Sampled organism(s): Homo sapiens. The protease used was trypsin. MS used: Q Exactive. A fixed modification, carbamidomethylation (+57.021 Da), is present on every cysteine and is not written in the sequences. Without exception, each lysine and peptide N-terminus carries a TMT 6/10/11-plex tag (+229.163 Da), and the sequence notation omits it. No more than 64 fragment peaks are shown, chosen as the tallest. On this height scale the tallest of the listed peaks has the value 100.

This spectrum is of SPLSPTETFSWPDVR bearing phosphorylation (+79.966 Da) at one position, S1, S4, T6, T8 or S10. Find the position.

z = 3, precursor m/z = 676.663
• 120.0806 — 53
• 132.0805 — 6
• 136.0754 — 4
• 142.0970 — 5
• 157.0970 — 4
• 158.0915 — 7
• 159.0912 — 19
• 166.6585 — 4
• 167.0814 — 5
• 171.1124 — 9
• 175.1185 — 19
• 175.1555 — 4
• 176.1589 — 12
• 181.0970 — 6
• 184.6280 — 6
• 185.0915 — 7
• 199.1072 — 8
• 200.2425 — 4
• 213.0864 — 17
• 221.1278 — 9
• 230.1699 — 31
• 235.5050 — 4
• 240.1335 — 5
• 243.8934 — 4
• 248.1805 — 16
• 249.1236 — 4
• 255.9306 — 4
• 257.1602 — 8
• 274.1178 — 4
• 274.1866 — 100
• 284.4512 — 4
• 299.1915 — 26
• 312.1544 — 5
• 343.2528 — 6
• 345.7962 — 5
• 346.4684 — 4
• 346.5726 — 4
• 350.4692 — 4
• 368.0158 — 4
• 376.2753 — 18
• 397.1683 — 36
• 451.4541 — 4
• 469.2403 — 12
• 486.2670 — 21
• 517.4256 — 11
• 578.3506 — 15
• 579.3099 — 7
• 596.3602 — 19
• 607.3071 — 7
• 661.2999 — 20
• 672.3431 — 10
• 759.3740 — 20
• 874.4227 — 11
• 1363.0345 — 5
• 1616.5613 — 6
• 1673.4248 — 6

The position is S1, as in S(ph)PLSPTETFSWPDVR. Placement on S1 fits b1 at 397.1683 and b3 at 607.3071; placement on S4 does not. The assignment to S1 agrees with b1 at 397.1683 and b3 at 607.3071, while the assignment to T6 does not. S1 fits b1 at 397.1683 and b3 at 607.3071; the alternative, T8, fails to.

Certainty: confident, 98%
Ions assigned: 274.1866: y2, 120.0806: imm(F), 397.1683: b1, 230.1699: cleaved tag, 486.2670: y4, 759.3740: y6, 175.1185: y1, 596.3602: b4-H3PO4, 159.0912: imm(W), 213.0864: PD internal, 469.2403: y4-NH3, 874.4227: b6-H2O, 672.3431: y5, 171.1124: PT-CO internal, 221.1278: TF-CO internal, 199.1072: PT internal, 257.1602: y2-NH3, 185.0915: SP internal, 607.3071: b3, 158.0915: y1-NH3, 579.3099: a3, 181.0970: PT-H2O internal, 312.1544: PDV internal, 167.0814: SP-H2O internal, 274.1178: SW internal, 157.0970: SP-CO internal, 249.1236: TF internal